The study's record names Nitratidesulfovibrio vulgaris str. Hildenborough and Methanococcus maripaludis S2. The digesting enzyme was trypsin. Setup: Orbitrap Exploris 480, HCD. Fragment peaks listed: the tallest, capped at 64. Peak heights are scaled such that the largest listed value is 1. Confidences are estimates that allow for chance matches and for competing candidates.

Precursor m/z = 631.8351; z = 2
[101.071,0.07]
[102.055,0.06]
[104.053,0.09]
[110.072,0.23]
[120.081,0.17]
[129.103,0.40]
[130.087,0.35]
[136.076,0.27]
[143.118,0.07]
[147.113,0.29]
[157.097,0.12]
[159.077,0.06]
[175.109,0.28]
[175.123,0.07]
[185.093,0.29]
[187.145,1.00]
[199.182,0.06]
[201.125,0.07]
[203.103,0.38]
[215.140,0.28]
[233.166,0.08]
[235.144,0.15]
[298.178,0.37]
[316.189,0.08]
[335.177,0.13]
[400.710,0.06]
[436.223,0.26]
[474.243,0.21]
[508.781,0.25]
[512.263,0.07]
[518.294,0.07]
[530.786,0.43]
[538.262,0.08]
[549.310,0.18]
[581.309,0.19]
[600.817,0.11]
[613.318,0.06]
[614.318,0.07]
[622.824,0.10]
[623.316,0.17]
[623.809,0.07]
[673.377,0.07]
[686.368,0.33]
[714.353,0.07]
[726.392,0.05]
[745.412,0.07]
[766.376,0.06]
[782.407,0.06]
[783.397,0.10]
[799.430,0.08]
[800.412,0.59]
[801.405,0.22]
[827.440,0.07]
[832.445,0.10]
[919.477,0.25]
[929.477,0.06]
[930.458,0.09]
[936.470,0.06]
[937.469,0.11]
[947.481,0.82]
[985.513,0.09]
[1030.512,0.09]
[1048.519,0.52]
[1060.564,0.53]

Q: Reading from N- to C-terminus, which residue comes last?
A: The residue is lysine (K).

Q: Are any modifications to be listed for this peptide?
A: No.

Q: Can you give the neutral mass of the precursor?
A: The m/z less the proton mass (1.00728), all multiplied by 2, is 1261.656 Da.

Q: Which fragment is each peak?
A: 147.113: y(1)+, 335.177: y(3)+, 436.223: y(4)+, 549.310: y(5)+, 686.368: y(6)+, 800.412: y(7)+, 400.710: y(7)++, 947.481: y(8)+, 474.243: y(8)++, 1060.564: y(9)+, 530.786: y(9)++, 581.309: y(10)++, 203.103: b(2)+, 316.189: b(3)+, 714.353: b(6)+, 827.440: b(7)+, 985.513: b(9)+, 129.103: y(1)-H2O+, 130.087: y(1)-NH3+, 782.407: y(7)-H2O+, 929.477: y(8)-H2O+, 930.458: y(8)-NH3+, 185.093: b(2)-H2O+, 298.178: b(3)-H2O+, 175.109: a(2)+, 622.824: precursor-H2O++, 623.316: precursor-NH3++, 159.077: int TG, 187.145: int TL-CO, 215.140: int TL, 512.263: int LFNH, 104.053: imm M, 110.072: imm H, 120.081: imm F

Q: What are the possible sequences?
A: TTLFNHLTGMK - 99%

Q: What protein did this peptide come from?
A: Ferrous iron transport protein B (feoB, Q6LZJ7, Methanococcus maripaludis), residues 18 to 28.

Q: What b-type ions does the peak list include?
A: b2, b3, b6, b7 and b9.

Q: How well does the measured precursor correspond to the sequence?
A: Error in ppm: +5.3 (calculated m/z 631.8317).

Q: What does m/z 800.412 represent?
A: The peak at m/z 800.412 is y(7)+: the last 7 residues (NHLTGMK), charge 1+.